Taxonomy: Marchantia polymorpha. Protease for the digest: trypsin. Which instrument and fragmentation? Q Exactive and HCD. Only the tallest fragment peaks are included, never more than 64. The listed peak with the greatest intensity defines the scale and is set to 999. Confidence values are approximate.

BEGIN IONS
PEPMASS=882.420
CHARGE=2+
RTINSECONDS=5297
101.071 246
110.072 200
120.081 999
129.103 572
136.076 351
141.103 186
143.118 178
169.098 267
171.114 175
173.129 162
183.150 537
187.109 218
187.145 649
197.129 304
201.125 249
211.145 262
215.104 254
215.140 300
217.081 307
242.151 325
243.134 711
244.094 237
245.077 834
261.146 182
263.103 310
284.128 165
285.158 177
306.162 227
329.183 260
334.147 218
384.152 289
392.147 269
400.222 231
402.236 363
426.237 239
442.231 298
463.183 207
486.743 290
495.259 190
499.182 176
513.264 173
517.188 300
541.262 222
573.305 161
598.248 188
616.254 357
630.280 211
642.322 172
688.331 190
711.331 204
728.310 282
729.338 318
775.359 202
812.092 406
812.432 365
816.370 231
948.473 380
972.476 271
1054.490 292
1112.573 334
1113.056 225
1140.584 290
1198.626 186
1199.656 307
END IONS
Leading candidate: VDSADGAISPSVAAFDEL
Confidence in the match: probable, 85%
Chemical formula: C76H118N18O30
Share of listed intensity explained: 31%
Protein match: C-CAP/cofactor C-like domain-containing protein (AXG93_613s1030, A0A176VNS2)
Measured neutral mass: 1762.825 Da
Peptide ends: one end was not made by the enzyme
Stretches of unproven order: V1-D2, S3-A7, P10-D16, E17-L18
Annotated peaks: {"261.146": "y2", "948.473": "y9", "215.104": "b2", "616.254": "b7", "729.338": "b8", "816.370": "b9", "243.134": "y2-H2O", "284.128": "b3-H2O", "598.248": "b7-H2O", "711.331": "b8-H2O", "187.109": "a2", "242.151": "int(GAI)", "244.094": "int(ADG)", "329.183": "int(GAIS)", "392.147": "int(FDE)", "426.237": "int(PSVAA)", "463.183": "int(AFDE)", "573.305": "int(PSVAAF)", "120.081": "immonium F"}